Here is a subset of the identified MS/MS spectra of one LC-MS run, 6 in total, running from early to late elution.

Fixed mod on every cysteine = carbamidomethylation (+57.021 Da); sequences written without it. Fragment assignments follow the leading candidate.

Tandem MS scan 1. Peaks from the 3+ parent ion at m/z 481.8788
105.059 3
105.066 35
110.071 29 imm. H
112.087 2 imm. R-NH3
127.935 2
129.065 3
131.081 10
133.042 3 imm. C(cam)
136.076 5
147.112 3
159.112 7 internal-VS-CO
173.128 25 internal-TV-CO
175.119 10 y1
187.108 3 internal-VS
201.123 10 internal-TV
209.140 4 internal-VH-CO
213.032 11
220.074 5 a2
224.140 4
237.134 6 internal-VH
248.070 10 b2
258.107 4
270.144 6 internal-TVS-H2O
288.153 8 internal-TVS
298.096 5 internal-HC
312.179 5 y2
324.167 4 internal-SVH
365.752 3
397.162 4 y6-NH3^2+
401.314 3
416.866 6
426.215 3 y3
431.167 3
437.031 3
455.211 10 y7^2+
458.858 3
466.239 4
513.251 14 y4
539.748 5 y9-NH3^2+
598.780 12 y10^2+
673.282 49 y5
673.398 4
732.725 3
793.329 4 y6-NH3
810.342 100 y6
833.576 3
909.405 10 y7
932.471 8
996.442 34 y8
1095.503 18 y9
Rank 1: SCTVSVHCSNHR
Probability correct: 99%
PTMs: only the fixed ones; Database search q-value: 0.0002; Residues whose order the peaks leave open: S1-C2

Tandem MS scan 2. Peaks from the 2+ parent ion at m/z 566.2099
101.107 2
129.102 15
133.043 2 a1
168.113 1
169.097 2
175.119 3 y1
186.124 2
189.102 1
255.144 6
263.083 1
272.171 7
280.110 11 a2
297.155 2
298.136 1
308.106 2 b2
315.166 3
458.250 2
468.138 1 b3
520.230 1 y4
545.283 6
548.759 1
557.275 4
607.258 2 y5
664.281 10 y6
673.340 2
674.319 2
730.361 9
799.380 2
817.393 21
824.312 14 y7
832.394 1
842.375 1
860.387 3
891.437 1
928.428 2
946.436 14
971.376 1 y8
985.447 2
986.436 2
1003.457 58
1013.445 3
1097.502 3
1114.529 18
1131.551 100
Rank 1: CFCGSANCR
Probability correct: 90%
PTMs: only the fixed ones; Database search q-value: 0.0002; Residues whose order the peaks leave open: A6-C8

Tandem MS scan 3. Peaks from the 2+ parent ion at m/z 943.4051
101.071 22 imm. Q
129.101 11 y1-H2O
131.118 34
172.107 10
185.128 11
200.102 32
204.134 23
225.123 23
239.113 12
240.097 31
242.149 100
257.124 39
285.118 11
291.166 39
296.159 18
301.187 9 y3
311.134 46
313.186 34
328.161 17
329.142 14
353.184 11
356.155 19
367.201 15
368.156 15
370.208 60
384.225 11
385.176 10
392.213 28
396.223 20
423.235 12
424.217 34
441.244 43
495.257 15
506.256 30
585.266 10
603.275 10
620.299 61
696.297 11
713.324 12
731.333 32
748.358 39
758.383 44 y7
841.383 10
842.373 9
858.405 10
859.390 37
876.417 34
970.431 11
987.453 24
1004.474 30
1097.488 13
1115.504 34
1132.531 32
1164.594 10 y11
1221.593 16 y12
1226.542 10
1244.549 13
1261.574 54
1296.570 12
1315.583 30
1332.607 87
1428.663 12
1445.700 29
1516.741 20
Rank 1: ECCSQGPTAHPSCLGPK
Probability correct: 90%
PTMs: only the fixed ones; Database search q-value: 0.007; Residues whose order the peaks leave open: E1-Q5, P7-H10, P11-L14, G15-K17

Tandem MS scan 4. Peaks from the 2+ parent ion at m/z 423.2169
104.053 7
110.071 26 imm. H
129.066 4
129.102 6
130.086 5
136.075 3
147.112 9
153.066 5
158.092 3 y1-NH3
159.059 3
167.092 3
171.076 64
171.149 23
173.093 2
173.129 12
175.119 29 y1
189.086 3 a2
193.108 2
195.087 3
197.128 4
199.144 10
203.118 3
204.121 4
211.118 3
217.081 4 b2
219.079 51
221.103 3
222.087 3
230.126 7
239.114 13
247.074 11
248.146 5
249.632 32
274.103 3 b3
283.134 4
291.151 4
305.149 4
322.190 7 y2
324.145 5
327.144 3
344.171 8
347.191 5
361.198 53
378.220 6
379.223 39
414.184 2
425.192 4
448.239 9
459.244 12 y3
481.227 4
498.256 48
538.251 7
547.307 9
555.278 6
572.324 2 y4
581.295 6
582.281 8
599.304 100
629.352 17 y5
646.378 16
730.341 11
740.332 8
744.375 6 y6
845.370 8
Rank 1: TDGLHFR
Probability correct: 90%
PTMs: none; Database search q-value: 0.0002; Residues whose order the peaks leave open: none

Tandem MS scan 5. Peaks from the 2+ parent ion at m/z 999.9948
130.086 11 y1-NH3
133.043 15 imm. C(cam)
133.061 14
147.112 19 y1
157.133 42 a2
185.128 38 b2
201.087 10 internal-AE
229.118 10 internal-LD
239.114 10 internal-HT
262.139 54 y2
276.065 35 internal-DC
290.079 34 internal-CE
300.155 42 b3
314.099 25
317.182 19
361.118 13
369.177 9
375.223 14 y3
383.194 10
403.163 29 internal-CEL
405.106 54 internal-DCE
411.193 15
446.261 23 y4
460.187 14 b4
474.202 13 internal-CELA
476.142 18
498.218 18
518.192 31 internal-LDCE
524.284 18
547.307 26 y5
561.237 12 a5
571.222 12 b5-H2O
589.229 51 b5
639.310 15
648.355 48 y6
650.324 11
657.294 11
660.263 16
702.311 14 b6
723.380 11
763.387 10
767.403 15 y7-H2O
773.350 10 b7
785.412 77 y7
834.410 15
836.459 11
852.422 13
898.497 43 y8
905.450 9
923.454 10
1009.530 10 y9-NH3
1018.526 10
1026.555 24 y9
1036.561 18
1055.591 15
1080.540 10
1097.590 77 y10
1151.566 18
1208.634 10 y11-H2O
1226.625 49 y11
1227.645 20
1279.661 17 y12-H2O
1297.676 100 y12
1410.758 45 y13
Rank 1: ALDCELAEAQLHTTAIDK
Probability correct: 99%
PTMs: only the fixed ones; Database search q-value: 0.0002; Residues whose order the peaks leave open: A1-L2

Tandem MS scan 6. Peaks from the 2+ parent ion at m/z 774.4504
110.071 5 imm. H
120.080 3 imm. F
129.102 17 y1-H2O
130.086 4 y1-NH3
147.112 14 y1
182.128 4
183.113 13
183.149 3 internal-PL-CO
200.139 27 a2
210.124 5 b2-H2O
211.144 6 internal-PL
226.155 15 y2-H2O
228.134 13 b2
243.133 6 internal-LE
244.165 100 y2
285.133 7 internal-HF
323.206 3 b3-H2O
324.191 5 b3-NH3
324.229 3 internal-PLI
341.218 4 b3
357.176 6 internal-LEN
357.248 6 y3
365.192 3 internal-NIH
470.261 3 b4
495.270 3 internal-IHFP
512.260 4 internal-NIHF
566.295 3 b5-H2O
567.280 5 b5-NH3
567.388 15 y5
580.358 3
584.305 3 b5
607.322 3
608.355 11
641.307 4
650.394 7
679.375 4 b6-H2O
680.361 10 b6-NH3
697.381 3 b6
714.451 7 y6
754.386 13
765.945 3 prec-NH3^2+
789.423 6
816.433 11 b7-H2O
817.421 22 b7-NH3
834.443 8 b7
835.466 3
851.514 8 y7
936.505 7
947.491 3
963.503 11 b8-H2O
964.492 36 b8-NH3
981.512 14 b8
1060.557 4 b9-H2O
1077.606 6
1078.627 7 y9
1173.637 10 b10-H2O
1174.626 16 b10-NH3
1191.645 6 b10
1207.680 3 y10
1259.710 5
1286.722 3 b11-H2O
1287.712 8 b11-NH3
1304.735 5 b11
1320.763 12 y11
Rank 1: QVLENIHFPLIPK
Probability correct: 99%
PTMs: none; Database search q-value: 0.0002; Residues whose order the peaks leave open: Q1-V2, P9-L10

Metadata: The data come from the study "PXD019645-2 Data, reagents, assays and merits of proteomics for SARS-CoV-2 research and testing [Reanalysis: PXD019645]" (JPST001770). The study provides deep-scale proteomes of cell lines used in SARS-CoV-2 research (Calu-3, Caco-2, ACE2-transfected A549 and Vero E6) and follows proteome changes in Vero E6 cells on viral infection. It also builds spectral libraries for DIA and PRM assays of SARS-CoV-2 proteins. Digestion enzyme: trypsin. MS used: Orbitrap Fusion Lumos.